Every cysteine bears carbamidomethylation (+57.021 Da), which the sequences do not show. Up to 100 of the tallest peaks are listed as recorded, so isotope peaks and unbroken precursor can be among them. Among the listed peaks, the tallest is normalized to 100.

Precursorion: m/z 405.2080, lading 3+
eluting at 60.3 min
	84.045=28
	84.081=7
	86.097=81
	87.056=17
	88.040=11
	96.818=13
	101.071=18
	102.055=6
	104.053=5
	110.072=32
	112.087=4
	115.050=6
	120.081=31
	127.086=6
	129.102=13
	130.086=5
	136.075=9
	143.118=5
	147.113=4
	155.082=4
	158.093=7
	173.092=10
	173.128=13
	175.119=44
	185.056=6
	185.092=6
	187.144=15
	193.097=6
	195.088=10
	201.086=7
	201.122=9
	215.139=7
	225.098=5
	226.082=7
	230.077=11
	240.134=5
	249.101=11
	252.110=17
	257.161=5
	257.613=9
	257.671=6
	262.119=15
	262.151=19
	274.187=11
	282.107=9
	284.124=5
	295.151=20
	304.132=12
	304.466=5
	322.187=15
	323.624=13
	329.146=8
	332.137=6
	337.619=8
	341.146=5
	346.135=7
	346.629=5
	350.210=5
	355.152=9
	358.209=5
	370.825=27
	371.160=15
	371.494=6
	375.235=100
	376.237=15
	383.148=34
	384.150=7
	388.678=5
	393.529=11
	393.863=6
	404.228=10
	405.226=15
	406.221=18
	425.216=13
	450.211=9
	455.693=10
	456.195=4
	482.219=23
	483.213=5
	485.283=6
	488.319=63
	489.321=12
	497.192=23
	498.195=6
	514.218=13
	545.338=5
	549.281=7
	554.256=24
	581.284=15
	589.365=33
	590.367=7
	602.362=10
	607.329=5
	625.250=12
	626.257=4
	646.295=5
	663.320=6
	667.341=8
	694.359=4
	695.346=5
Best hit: HGGMNQTITVR
ID confidence: near certain
Error: -1.0 ppm
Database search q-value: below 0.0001
Measured neutral mass: 1212.602 Da
Stretches of unproven order: H1-G2
Matched peaks:
84.045  immonium Q-NH3
86.097  immonium L/I
87.056  immonium N
101.071  immonium Q
104.053  immonium M
110.072  immonium H
112.087  immonium R-NH3
115.050  int(GG)
158.093  y1-NH3
173.128  int(TV-CO)
175.119  y1
187.144  int(TI-CO)
195.088  b2
201.122  int(TV)
215.139  int(TI)
249.101  b5^2+
252.110  b3
257.161  y2-NH3
274.187  y2
350.210  y6-H2O^2+
355.152  a4
358.209  y3-NH3
375.235  y3
376.237  y3 M+1
383.148  b4
384.150  b4 M+1
488.319  y4
489.321  y4 M+1
497.192  b5
498.195  b5 M+1
589.365  y5
590.367  y5 M+1
625.250  b6
626.257  b6 M+1

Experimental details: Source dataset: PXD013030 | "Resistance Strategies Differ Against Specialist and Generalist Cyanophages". Conditions of this sample: organism: Synechococcus; treatment: uninfected. Proteins were subjected to digestion with trypsin. Recorded with HCD fragmentation (instrument: Q Exactive).